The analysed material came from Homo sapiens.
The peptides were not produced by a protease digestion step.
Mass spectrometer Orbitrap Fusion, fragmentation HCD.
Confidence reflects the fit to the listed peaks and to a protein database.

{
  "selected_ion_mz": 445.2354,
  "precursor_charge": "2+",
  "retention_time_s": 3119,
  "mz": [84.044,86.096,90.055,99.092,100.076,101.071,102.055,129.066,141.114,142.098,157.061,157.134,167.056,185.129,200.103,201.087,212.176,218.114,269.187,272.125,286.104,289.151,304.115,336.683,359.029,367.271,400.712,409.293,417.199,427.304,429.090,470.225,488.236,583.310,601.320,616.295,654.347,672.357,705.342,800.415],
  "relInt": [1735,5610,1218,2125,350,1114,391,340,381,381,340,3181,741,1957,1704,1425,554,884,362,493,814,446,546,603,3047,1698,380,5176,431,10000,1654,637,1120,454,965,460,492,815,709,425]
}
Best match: ALSSELAQA [99%]
Modifications: none | Monoisotopic mass: 888.4553 Da | Error: +1.1 ppm | Intensity explained: 49% | Bonds covered: 5 of 8 | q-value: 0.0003 | Protein match: Radixin (RDX, P35241) | Protein positions: 530-538 | Precursor neutral mass: 888.456 Da
Explained peaks: 84.044 [Imm-E-H2O], 86.096 [Imm-L/I], 90.055 [y1], 101.071 [Imm-Q], 102.055 [Imm-E], 157.134 [a2], 185.129 [b2], 200.103 [y2-H2O], 201.087 [y2-NH3], 218.114 [y2], 272.125 [y3-NH3], 286.104 [internal SSE-H2O], 289.151 [y3], 304.115 [internal SSE], 417.199 [internal LSSE], 470.225 [b5-H2O], 488.236 [b5], 583.310 [b6-H2O], 601.320 [b6], 654.347 [b7-H2O], 672.357 [b7], 705.342 [y7], 800.415 [b8]